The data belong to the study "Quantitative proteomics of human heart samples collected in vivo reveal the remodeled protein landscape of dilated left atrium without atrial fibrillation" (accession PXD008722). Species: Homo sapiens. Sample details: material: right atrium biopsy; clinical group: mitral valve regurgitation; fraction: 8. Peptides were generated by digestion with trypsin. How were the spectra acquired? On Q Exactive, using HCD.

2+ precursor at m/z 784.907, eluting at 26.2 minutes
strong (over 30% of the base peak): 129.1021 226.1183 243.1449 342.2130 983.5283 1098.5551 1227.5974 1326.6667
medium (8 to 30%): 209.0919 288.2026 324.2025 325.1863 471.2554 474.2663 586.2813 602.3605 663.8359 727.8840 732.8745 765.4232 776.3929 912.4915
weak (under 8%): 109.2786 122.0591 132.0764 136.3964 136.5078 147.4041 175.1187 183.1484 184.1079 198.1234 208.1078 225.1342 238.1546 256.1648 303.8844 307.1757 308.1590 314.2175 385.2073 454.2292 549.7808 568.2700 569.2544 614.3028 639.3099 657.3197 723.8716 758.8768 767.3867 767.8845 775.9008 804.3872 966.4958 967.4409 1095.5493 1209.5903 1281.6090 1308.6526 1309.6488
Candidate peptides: {"NKVEDAFYKGELR": "99%"}
Modified residues: none; Chemical formula: C70H109N19O22; Calculated monoisotopic mass: 1567.7995 Da; Explained intensity: 82%; Protein: Mitochondrial transcription rescue factor 1 (MTRES1, Q9P0P8); Residues: 157-169; Protein's organism: Homo sapiens; Measured neutral mass: 1567.799 Da; Order not fixed by the main ion series: G10-E11
Fragment ions:
  1227.5974 y10
  1326.6667 y11
  983.5283 y8
  1098.5551 y9
  342.2130 b3
  243.1449 b2
  226.1183 b2-NH3
  776.3929 precursor-NH3^2+
  912.4915 y7
  288.2026 y2
  765.4232 y6
  663.8359 y11^2+
  474.2663 y4
  727.8840 y12^2+
  602.3605 y5
  324.2025 b3-H2O
  471.2554 b4
  586.2813 b5
  325.1863 b3-NH3
  175.1187 y1
  1209.5903 y10-H2O
  1281.6090 b11
  225.1342 b2-H2O
  775.9008 precursor-H2O^2+
  614.3028 y10^2+
  804.3872 b7
  657.3197 b6
  569.2544 b5-NH3
  549.7808 y9^2+
  1309.6488 y11-NH3
  454.2292 b4-NH3
  1095.5493 b9
  1308.6526 y11-H2O
  314.2175 a3
  966.4958 y8-NH3
  639.3099 b6-H2O
  568.2700 b5-H2O